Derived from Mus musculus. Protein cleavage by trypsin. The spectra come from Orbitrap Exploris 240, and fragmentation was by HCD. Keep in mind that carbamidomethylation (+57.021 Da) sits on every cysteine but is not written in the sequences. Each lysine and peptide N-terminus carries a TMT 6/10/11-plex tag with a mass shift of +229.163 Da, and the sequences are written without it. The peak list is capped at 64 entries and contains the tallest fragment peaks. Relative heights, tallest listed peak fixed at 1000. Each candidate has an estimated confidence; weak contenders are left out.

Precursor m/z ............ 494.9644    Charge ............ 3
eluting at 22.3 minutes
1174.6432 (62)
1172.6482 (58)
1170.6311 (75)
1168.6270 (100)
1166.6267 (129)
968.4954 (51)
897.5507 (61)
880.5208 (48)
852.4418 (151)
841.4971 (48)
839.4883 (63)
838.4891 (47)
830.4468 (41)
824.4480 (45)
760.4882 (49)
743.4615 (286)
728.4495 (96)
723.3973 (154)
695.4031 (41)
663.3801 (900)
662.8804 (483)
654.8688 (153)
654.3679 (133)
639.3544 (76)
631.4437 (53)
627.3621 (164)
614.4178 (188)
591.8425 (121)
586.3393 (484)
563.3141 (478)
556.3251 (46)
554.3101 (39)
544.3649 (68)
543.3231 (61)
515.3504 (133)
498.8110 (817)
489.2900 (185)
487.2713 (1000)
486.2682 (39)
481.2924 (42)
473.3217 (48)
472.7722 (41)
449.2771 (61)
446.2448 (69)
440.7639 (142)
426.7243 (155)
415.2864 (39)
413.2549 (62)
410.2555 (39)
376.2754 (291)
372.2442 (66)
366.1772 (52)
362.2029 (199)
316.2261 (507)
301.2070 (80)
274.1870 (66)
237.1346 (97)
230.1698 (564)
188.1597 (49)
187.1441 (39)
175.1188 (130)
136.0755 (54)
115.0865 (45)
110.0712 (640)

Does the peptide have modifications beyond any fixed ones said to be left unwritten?
No reportable modification.

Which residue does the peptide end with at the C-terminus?
Lysine, symbol K.

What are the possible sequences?
AADVHEVRK
Reliability: almost certain
Alternative assignments: none close

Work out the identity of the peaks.
376.2754 y1+
631.4437 y3+
316.2261 y3++
760.4882 y4+
897.5507 y5+
449.2771 y5++
498.8110 y6++
556.3251 y7++
591.8425 y8++
301.2070 b1+
372.2442 b2+
487.2713 b3+
586.3393 b4+
723.3973 b5+
362.2029 b5++
852.4418 b6+
426.7243 b6++
554.3101 b8++
515.3504 y2-NH3+
614.4178 y3-NH3+
743.4615 y4-NH3+
880.5208 y5-NH3+
440.7639 y5-NH3++
695.4031 a5+
824.4480 a6+
489.2900 precursor-NH3+++
237.1346 internal VH
366.1772 internal VHE
110.0712 immonium H
230.1698 intact tag

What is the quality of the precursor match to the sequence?
We calculate m/z 494.9646, so the error is -0.4 ppm.